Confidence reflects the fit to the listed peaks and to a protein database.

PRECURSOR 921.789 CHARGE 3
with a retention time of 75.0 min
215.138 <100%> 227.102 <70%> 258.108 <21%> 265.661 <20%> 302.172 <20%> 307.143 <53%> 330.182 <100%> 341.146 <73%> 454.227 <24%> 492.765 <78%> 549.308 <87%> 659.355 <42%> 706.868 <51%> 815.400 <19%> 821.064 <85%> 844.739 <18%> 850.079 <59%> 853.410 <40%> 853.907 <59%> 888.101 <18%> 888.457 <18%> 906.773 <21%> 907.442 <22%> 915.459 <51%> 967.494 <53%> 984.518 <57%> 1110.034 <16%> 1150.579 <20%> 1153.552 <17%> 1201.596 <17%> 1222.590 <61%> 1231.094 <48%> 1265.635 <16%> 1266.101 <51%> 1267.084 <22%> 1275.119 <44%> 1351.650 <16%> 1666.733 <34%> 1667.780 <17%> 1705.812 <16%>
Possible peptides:
* TLSPEFNERFEWELPLDEAQRR as its M+1 isotope, probable
Elemental formula: C123H184N34O39 | Calculated monoisotopic mass: 2761.3460 Da | Share of listed intensity explained: 63% | Bonds covered: 7 of 21 | From protein: Extended synaptotagmin-1 (ESYT1, Q9BSJ8)
Fragment annotation: 265.661 = y4++ | 659.355 = y5+ | 330.182 = y5++ | 984.518 = y8+ | 492.765 = y8++ | 549.308 = y9++ | 706.868 = y11++ | 1231.094 = y19++ | 821.064 = y19+++ | 850.079 = y20+++ | 215.138 = b2+ | 302.172 = b3+ | 967.494 = y8-NH3+ | 1222.590 = y19-NH3++ | 1266.101 = y20-NH3++ | 915.459 = prec-H2O+++ | 227.102 = int. PE

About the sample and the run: Species: Homo sapiens. Sample conditions: clinical group: rheumatoid arthritis; material: CD4+ T cells; method: LC-MS/MS Q Exactive. The digest was prepared with trypsin. The data were collected using HCD fragmentation.